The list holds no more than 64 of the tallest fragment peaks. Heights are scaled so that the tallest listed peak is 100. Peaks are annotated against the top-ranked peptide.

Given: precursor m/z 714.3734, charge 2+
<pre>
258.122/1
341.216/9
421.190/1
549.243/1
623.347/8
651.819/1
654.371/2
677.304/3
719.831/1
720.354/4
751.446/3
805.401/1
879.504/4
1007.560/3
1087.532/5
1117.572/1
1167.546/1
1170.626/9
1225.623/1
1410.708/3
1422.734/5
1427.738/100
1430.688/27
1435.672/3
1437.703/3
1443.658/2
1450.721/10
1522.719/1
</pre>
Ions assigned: {"341.216": "y3", "421.190": "b3", "549.243": "b4", "623.347": "y6", "677.304": "b5", "751.446": "y7", "805.401": "b6", "879.504": "y8", "1007.560": "y9", "1087.532": "b9", "1167.546": "b10-NH3", "1427.738": "prec"}
Possible sequences:
1. SWFQQKPGQPPK | 0.90
Mass error: -2.4 ppm; Termini: one end was not made by the enzyme

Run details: The sample was sourced from Mus musculus. Protein digestion was performed with trypsin. Run on timsTOF Pro 2. Charge deconvolution was applied to those fragments whose charge was readable.